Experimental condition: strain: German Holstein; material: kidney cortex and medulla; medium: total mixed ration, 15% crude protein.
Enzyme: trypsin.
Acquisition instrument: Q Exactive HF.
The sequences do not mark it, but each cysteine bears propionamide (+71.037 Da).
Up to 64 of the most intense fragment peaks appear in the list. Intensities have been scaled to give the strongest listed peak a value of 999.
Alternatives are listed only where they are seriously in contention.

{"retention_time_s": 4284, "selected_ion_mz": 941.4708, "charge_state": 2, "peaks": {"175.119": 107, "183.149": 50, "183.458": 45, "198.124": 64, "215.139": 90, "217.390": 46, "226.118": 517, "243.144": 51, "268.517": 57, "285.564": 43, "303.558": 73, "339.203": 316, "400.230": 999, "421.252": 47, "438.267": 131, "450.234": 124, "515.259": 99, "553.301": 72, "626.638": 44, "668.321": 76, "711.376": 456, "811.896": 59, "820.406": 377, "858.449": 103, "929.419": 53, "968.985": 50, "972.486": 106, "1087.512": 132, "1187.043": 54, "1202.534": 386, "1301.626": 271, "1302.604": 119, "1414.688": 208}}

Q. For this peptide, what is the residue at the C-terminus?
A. R, arginine.

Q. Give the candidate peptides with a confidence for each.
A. ELPQLVN[Deamidated]DNFPVDPQR
How sure: 0.99
Other candidates: none close

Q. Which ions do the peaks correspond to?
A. 400.23 (y3), 226.12 (int. PQ), 711.38 (y6), 1202.53 (y10), 820.41 (y14++), 339.20 (int. LPQ), 1301.63 (y11), 1414.69 (y12), 1087.51 (y9), 438.27 (int. PQLV), 450.23 (b4-H2O), 175.12 (y1), 972.49 (y8), 858.45 (y7), 515.26 (y4), 215.14 (a2), 668.32 (int. PQLVN[Deamidated]D), 553.30 (int. PQLVN[Deamidated]), 198.12 (int. PQ-CO), 811.90 (y14-NH3++)